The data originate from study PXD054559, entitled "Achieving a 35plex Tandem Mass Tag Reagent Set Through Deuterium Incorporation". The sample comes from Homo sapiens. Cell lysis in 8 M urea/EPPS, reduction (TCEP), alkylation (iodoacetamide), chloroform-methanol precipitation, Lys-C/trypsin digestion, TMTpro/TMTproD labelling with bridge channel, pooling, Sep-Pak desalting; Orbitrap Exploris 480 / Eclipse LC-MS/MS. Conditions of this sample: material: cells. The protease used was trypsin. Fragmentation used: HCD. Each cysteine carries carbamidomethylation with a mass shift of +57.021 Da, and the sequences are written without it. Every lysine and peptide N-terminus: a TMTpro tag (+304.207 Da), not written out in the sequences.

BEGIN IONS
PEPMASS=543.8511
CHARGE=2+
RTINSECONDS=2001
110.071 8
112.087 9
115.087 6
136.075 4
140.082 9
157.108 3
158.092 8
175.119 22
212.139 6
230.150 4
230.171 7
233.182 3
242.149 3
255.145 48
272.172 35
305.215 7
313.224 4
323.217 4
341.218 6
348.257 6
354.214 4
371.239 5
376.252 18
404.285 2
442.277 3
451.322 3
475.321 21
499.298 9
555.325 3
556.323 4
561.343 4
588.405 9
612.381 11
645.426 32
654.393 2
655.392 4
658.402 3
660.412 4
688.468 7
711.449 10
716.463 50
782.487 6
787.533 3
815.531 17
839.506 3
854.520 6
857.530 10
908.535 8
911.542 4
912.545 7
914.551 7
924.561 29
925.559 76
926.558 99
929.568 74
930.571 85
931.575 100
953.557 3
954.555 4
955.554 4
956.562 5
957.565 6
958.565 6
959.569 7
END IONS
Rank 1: AVLGAVPR 99%
PTMs: only the fixed ones
Molecular formula: C43[13C]7H88N12[15N]2O12
Monoisotopic mass: 1085.6882 Da
Bond coverage: 7 of 7
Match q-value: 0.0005
From protein: Alpha-N-acetylglucosaminidase (NAGLU, P54802)
Taxon: Homo sapiens
Neutral mass: 1085.688 Da
Stretches of unproven order: none
Peak annotations: 112.09 is imm R-NH3 | 157.11 is y1-H2O+ | 158.09 is y1-NH3+ | 175.12 is y1+ | 242.15 is LGA internal | 255.15 is y2-NH3+ | 272.17 is y2+ | 305.22 is whole tag | 341.22 is VLGA internal | 348.26 is a1+ | 354.21 is y3-NH3+ | 371.24 is y3+ | 376.25 is b1+ | 442.28 is y4+ | 475.32 is b2+ | 499.30 is y5+ | 588.41 is b3+ | 612.38 is y6+ | 645.43 is b4+ | 688.47 is a5+ | 711.45 is y7+ | 716.46 is b5+ | 787.53 is a6+ | 815.53 is b6+